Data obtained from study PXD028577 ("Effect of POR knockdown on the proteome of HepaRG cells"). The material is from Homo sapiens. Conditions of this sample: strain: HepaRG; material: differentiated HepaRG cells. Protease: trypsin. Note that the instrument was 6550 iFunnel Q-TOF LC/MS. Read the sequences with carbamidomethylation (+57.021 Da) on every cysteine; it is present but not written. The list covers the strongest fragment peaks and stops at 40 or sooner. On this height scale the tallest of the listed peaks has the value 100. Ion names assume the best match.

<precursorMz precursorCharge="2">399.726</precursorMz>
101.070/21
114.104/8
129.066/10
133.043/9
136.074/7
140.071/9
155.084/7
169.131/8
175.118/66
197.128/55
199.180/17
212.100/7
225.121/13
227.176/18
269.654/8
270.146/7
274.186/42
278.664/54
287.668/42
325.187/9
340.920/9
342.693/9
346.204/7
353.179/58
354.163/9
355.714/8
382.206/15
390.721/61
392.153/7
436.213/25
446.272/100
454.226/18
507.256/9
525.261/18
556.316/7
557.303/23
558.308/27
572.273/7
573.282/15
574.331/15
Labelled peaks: 175.12 is y1 +R, 274.19 is y2 +V, 325.19 is b3 +LNP, 454.23 is b4 +E, 525.26 is b5 +A, 436.21 is b4-H2O, 507.26 is b5-H2O, 390.72 is p-H2O++
Proposed sequence: LNPEAVR, probability 90%
Mods: none
Formula: C34H59N11O11
Matched intensity: 29%
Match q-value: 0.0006
Protein: Pecanex-like protein 4 (PCNX4, Q63HM2)
Protein positions: 1109-1115
Species: Homo sapiens
Residues the ladder does not order: L1-P3